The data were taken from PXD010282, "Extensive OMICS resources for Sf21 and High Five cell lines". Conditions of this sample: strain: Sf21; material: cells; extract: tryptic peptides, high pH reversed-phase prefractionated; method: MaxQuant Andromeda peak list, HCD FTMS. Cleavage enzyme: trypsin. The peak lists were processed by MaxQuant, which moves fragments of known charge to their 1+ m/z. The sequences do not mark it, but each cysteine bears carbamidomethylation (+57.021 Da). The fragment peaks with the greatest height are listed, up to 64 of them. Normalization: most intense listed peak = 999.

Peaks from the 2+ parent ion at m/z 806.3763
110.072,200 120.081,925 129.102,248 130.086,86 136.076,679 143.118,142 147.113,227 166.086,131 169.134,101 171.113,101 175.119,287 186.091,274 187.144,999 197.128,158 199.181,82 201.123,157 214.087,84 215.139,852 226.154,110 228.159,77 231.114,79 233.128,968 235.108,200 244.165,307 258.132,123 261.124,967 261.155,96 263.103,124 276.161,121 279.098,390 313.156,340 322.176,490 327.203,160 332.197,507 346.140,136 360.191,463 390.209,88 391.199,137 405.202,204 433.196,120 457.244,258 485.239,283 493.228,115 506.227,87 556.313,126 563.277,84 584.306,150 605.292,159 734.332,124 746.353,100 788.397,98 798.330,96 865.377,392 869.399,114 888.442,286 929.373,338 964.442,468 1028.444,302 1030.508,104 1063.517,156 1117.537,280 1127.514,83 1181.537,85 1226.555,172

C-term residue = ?
Lysine, i.e. K.

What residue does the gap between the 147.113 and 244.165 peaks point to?
With a residue mass of 97.053, proline (P) matches the gap of 97.052.

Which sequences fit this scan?
[Gln->pyro-Glu]-QIPYVVMEYDM[Oxidation]PK
Match confidence: near certain

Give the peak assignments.
mz,ion
147.113,y1
244.165,y2
391.199,y3
506.227,y4
798.330,y6
929.373,y7
1028.444,y8
1127.514,y9
322.176,b3
485.239,b4
584.306,b5
129.102,y1-H2O
130.086,y1-NH3
226.154,y2-H2O
327.203,y3-CH4SO
605.292,y5-CH4SO
734.332,y6-CH4SO
865.377,y7-CH4SO
964.442,y8-CH4SO
1063.517,y9-CH4SO
197.128,a2
457.244,a4
556.313,a5
360.191,int(PYV)
136.076,imm Y

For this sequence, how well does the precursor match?
Calculated m/z 806.3753 implies an error of +1.2 ppm.

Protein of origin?
NADH dehydrogenase [ubiquinone] 1 alpha subcomplex subunit 6 (LOC118268969, A0A2H1VYZ0, Spodoptera frugiperda), residues 39 to 51.

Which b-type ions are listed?
b3, b4 and b5.

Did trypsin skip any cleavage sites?
No missed cleavages.